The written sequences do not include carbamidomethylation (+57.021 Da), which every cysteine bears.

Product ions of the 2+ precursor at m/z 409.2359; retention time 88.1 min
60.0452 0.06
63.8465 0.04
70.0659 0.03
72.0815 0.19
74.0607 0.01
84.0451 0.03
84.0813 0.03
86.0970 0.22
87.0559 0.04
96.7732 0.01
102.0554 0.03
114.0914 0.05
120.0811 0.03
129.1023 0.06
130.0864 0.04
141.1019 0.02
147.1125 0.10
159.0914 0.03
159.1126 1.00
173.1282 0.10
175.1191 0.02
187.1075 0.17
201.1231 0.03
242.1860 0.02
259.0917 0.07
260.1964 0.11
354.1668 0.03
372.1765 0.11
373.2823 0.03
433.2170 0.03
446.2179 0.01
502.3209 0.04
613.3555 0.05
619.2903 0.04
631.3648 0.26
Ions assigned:
y1 +K 147.1125
y2 +L 260.1964
y3 +I 373.2823
y4 +E 502.3209
b2 +IS 201.1231
y1-H2O 129.1023
y1-NH3 130.0864
y2-H2O 242.1860
a2 173.1282
S immonium 60.0452
E-H2O immonium 84.0451
K-NH3 immonium 84.0813
L/I immonium 86.0970
E immonium 102.0554
ID: ISDEILK
Assignment confidence: highly likely
Modifications: none; Elemental formula: C36H64N8O13; Precursor error: -2.5 ppm; Backbone bonds with an ion: 5 of 6; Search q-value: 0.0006; Observed mass: 816.457 Da; Cleavage: one end was not made by the enzyme

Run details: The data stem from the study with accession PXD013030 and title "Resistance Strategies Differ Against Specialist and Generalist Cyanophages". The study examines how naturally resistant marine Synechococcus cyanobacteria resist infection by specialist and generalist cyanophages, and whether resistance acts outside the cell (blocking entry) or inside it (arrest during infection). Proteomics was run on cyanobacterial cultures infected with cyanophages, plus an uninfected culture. Sample conditions: organism: Synechococcus; treatment: cyanophage infection. Enzyme: trypsin. Acquired on Q Exactive with HCD.